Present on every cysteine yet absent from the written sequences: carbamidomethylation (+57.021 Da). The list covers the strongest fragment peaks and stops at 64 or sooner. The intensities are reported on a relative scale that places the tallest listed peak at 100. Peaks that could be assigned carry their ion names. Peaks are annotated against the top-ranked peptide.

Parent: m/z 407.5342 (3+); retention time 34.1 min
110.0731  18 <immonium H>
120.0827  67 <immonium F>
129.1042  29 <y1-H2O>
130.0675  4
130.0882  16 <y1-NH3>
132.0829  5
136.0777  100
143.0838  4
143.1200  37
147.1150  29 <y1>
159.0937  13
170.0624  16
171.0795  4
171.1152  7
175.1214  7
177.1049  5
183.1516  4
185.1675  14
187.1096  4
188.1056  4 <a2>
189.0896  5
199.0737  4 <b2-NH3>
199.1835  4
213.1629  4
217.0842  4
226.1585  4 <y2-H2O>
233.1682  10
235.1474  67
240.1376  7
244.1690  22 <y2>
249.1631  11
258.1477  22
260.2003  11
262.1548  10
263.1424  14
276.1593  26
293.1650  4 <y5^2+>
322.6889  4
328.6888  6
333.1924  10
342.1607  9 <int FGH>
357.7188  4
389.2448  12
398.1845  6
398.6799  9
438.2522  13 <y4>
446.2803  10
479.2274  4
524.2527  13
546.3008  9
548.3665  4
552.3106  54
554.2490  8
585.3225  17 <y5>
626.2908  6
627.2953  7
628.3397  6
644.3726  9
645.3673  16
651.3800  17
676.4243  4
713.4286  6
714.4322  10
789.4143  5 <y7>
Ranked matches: {"NTDTGFFGHPK": 0.99}
Modifications: none; Chemical formula: C55H77N15O17; Calculated monoisotopic mass: 1219.5622 Da; Error: +15.2 ppm; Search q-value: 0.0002; Order taken from the database: N1-T4, G5-F6, G8-H9

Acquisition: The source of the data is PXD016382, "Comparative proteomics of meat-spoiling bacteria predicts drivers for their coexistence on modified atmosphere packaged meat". Five meat-spoiling bacteria (Brochothrix thermosphacta and four lactic acid bacteria of the genera Carnobacterium and Leuconostoc) were grown in a meat simulation medium under constant aeration with air, 100% N2, 30% CO2/70% O2 or 30% CO2/70% N2. The study asks how oxygen and carbon dioxide reshape each species' proteome, using label-free quantitative proteomics of exponential-phase cells from triplicate cultures. Experimental condition: material: bacterial cells; medium: meat simulation medium; time: exponential growth phase. Peptides were generated by digestion with trypsin. MS/MS on Q Exactive HF-X, fragmentation by HCD.